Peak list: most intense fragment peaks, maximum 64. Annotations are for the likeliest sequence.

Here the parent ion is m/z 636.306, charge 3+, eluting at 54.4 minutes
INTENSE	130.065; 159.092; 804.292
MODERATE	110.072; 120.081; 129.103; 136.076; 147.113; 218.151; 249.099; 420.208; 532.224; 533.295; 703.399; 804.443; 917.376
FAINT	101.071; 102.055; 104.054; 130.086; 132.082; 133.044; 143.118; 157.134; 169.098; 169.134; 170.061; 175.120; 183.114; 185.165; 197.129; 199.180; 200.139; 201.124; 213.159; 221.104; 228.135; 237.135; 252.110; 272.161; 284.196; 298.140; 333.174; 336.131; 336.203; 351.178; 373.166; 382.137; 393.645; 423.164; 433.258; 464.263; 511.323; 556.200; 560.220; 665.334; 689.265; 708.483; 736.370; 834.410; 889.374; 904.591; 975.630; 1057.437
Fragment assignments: 147.113 is y1 | 218.151 is y2 | 333.174 is y3 | 420.208 is y4 | 533.295 is y5 | 703.399 is y7 | 804.443 is y8 | 249.099 is b2 | 336.131 is b3 | 423.164 is b4 | 560.220 is b5 | 689.265 is b6 | 804.292 is b7 | 917.376 is b8 | 129.103 is y1-H2O | 130.086 is y1-NH3 | 200.139 is y2-H2O | 201.124 is y2-NH3 | 665.334 is y12-H2O²⁺ | 393.645 is b7-H2O²⁺ | 221.104 is a2 | 532.224 is a5 | 272.161 is TGI internal | 284.196 is GII internal | 382.137 is HED internal | 101.071 is imm Q | 102.055 is imm E | 110.072 is imm H | 159.092 is imm W
Matches:
  (pyro)-QHSSHEDLWTGIISDAK: 0.99
Chemical formula: C83H123N23O29 | Calculated mass: 1905.8857 Da | Explained intensity: 66% | Bonds covered: 14 of 16 | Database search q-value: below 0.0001 | Precursor neutral mass: 1905.896 Da | Residues the ladder does not order: Q1-H2, G11-I12

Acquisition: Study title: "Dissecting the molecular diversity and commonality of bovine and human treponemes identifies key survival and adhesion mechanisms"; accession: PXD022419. The sample: material: cell pellet. Proteins were proteolysed with trypsin. Which instrument? Q Exactive.